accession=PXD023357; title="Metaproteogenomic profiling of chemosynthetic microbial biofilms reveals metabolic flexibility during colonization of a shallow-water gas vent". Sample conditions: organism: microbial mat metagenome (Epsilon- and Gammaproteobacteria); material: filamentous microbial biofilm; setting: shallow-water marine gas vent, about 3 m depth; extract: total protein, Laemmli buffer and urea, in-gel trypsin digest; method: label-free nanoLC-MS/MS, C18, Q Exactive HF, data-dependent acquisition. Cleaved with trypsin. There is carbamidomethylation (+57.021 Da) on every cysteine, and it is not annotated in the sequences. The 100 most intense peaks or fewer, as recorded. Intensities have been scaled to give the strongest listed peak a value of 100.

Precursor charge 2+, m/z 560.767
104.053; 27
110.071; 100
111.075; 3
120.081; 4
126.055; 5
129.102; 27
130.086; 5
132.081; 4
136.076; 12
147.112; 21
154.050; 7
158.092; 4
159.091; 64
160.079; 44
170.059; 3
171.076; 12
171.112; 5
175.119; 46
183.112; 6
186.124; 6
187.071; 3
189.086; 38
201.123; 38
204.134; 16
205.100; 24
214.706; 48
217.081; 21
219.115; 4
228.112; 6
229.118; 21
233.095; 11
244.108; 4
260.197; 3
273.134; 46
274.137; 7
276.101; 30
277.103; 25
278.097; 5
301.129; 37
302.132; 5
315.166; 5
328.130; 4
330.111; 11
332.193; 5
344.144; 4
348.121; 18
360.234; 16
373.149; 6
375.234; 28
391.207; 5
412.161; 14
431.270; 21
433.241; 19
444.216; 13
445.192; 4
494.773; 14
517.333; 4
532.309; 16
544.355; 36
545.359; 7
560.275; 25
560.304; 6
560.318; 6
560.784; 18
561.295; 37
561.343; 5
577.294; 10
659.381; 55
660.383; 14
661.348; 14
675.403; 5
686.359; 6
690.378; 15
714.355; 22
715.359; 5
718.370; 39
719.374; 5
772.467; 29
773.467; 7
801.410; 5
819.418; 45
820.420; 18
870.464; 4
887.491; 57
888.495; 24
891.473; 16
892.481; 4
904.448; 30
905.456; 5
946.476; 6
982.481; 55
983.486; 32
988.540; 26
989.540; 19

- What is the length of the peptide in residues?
  The peptide is 10 residues long.

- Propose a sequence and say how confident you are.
  SEWGEVTQGK [confident, 99%]

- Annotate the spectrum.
  129.102 (y1-H2O), 130.086 (y1-NH3), 147.112 (y1), 159.091 (imm W), 186.124 (y2-H2O), 189.086 (a2), 204.134 (y2), 217.081 (b2), 315.166 (y3-NH3), 332.193 (y3), 373.149 (internal-EWG), 433.241 (y4), 444.216 (y8-NH3++), 532.309 (y5), 661.348 (y6), 718.370 (y7), 719.374 (y7 iso1), 904.448 (y8), 905.456 (y8 iso1)
Probable co-eluting peptide: HYELSDSIR (2+, m/z 560.28): 175.119 (y1), 301.129 (b2), 375.234 (y3), 577.294 (y5), 690.378 (y6), 819.418 (y7), 982.481 (y8)